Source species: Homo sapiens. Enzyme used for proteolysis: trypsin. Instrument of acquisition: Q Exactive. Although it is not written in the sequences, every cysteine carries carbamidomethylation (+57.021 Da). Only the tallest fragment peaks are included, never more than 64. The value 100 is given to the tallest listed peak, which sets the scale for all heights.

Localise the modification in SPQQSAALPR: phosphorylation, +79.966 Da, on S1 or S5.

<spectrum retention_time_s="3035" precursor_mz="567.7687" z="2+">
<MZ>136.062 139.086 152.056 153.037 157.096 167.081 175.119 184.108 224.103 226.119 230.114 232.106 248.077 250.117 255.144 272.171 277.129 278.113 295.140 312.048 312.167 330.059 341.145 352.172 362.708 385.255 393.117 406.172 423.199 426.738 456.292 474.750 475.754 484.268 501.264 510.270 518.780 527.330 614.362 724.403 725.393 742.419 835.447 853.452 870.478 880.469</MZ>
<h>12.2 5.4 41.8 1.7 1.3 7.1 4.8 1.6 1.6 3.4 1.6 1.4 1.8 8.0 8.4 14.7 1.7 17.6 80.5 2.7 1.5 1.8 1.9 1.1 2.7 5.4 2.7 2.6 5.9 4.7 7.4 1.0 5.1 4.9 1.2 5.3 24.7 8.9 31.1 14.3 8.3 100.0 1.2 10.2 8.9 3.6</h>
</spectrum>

Looking at y6 at 614.362, y7 at 742.419 and y8 at 870.478, the match is with S1, not with S5. The modification sits at S1, so the peptide is S(ph)PQQSAALPR.

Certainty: almost certain, 99%
Identified fragments: y7 742.419; b3-98 295.140; y6 614.362; prec-98^2+ 518.780; y2 272.171; y7-18 724.403; y8-17 853.452; y8 870.478; y5 527.330; y2-17 255.144; y7-17 725.393; y4 456.292; b2-98 167.081; b4-98 423.199; y3 385.255; y9-17^2+ 475.754; y9^2+ 484.268; y1 175.119; y8-18^2+ 426.738; internal PQ 226.119; b3 393.117; y7-18^2+ 362.708; internal SAA 230.114